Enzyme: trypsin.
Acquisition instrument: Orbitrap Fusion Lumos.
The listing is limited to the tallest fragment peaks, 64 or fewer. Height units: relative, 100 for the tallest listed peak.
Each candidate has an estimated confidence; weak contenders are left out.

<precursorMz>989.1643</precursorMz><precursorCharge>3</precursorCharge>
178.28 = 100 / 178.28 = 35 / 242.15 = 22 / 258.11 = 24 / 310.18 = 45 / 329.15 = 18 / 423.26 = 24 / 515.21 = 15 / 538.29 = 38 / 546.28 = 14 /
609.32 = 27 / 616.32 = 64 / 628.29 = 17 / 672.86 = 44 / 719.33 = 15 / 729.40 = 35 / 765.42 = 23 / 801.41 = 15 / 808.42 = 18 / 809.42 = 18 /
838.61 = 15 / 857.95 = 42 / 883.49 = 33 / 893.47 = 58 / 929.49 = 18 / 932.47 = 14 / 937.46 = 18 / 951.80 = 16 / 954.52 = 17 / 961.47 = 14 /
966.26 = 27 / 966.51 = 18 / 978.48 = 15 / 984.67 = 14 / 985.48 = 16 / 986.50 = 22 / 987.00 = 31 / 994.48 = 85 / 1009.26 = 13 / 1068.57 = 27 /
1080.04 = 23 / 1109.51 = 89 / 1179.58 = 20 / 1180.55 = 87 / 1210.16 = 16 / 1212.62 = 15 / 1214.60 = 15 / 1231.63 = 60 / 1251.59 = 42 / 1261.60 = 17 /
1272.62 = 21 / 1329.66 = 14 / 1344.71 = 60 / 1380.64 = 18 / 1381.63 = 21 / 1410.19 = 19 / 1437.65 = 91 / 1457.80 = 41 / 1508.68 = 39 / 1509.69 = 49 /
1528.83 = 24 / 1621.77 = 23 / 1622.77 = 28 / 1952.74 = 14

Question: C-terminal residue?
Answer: Lysine (K).

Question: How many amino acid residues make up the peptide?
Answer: It has 27 residues.

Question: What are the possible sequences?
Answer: {"IREILEEANYIIAGEAADGEQAADLYK": "confident, 99%"}

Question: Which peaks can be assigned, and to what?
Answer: 242.15 (internal IAG) | 258.11 (internal EQ) | 310.18 (y2) | 329.15 (internal EQA) | 423.26 (y3) | 538.29 (y4) | 609.32 (y5) | 616.32 (b10^2) | 672.86 (b11^2) | 719.33 (y14^2) | 729.40 (b12^2) | 808.42 (y7) | 809.42 (y7 iso1) | 857.95 (b15^2) | 883.49 (b7) | 893.47 (b16^2) | 937.46 (y8) | 954.52 (b8) | 986.50 (b18^2) | 987.00 (b18^2 iso1) | 994.48 (y9) | 1068.57 (b9) | 1109.51 (y10) | 1180.55 (y11) | 1214.60 (b23^2) | 1231.63 (b10) | 1251.59 (y12) | 1344.71 (b11) | 1410.19 (b26^2) | 1437.65 (y14) | 1457.80 (b12) | 1508.68 (y15) | 1509.69 (y15 iso1) | 1528.83 (b13) | 1621.77 (y16) | 1622.77 (y16 iso1)

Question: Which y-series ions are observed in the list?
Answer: y2, y3, y4, y5, y7, y8, y9, y10, y11, y12, y14, y15 and y16.

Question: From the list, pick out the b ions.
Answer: b7, b8, b9, b10, b11, b12, b13, b15, b16, b18, b23 and b26.